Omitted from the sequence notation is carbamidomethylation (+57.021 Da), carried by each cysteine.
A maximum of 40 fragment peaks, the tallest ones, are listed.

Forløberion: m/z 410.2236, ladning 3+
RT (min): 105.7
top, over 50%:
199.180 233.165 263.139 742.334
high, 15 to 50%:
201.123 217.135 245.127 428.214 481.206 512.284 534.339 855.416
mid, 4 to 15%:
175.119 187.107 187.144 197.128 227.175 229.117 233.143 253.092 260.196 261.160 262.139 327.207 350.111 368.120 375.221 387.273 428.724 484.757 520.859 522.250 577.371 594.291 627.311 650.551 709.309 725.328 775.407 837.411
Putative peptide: FILLDDHLDK 0.99
Chemical formula: C57H89N13O17
Intensity explained: 42%
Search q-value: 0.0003
Interpreted peaks: {"a(2)": 233.165, "y(6)": 742.334, "y(7)": 855.416, "y(7)++": 428.214, "y(4)": 512.284, "internal-LDDH": 481.206, "internal-DDH": 368.120, "b(2)": 261.160, "y(5)": 627.311, "y(8)++": 484.757, "y(7)-H2O": 837.411, "y(3)": 375.221, "y(2)": 262.139}

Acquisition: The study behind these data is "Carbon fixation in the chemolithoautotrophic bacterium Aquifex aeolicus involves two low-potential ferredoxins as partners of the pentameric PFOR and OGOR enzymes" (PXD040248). Species: Aquifex aeolicus. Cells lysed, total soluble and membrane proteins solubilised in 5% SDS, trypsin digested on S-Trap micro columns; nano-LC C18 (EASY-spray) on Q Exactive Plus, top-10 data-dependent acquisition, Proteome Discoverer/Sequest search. Sample conditions: strain: VF5; material: cells; medium: SME mineral medium with thiosulfate under H2/CO2; time: late exponential phase; extract: total protein extract (5% SDS), S-Trap digestion. Proteolysis was carried out with trypsin. Dissociation method: HCD.